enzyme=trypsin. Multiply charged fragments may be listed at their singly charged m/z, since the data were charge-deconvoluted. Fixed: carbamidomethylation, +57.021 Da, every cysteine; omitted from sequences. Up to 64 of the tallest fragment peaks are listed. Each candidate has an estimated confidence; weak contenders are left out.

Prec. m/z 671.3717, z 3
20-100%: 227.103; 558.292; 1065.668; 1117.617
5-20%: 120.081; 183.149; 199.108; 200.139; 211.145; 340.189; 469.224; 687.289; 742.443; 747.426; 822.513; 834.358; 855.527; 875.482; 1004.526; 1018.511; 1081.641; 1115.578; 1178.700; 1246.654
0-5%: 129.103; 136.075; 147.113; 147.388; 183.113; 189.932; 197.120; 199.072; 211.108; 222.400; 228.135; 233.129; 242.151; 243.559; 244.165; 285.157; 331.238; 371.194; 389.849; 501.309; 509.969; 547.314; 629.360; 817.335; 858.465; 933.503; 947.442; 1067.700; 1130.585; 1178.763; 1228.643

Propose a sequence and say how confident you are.
LNGCQNFLPIILQEKPK, very high, 99%

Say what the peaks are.
147.11 [y1]; 244.17 [y2]; 501.31 [y4]; 629.36 [y5]; 742.44 [y6]; 855.53 [y7]; 1065.67 [y9]; 1178.76 [y10]; 228.14 [b2]; 285.16 [b3]; 687.29 [b6]; 834.36 [b7]; 947.44 [b8]; 933.50 [b16(2+)]; 129.10 [y1-H2O]; 242.15 [y4-H2O(2+)]; 211.11 [b2-NH3]; 817.34 [b7-NH3]; 200.14 [a2]; 183.15 [int LP-CO]; 211.15 [int LP]; 371.19 [int LQE]; 120.08 [imm(F)]

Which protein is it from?
Speckle targeted PIP5K1A-regulated poly(A) polymerase-like (LOC113496117, A0A7E5VRX5, Trichoplusia ni), residues 519 to 535.

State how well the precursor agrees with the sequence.
The mass error is +0.4 ppm, as the calculated m/z is 671.3714.